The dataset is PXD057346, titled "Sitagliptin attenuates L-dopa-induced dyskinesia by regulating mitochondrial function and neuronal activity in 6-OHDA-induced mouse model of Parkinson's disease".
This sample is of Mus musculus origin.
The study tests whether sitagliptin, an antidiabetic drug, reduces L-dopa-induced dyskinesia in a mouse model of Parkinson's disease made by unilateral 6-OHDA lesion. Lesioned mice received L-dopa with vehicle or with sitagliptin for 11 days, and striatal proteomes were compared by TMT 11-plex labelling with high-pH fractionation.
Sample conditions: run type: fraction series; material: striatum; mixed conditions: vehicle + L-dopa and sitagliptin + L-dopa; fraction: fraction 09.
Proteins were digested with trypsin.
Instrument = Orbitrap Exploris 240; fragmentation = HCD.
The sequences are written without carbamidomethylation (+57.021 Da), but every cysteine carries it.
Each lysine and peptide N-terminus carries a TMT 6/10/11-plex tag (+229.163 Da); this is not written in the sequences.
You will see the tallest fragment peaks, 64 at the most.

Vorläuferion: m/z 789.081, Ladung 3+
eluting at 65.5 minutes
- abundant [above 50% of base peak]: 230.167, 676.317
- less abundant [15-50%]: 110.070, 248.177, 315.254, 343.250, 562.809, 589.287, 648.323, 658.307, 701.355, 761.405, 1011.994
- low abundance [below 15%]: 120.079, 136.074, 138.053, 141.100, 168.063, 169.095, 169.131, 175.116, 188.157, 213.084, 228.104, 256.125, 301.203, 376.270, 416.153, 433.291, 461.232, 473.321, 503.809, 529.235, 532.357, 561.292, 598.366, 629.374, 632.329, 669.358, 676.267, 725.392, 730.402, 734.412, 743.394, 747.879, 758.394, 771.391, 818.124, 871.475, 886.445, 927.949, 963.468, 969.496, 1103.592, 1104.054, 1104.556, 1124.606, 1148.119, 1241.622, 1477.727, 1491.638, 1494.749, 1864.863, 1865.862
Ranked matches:
1) LPASCLPASDSFRSDVGK (confidence 99%)
Modified residues: only the fixed ones
Formula: C97[13C]8H171N25[15N]2O32S
Monoisotopic mass: 2364.2513 Da
Explained intensity: 40%
Bonds covered: 11 of 17
Protein's organism: Mus musculus
Neutral mass: 2364.221 Da
Identified fragments:
ion	m/z
immonium F	120.079
cleaved tag	230.167
internal PAS	256.125
a1	315.254
b1	343.250
y1	376.270
internal PASC	416.153
y2	433.291
internal PASCL	529.235
y3	532.357
y8++	562.809
b4	598.366
y4-H2O	629.374
a5	730.402
y5	734.412
y12++	747.879
b5	758.394
b6	871.475
y15++	927.949
y16++	963.468
y17++	1011.994
y8	1124.606
b10	1241.622
y12-NH3	1477.727
y12	1494.749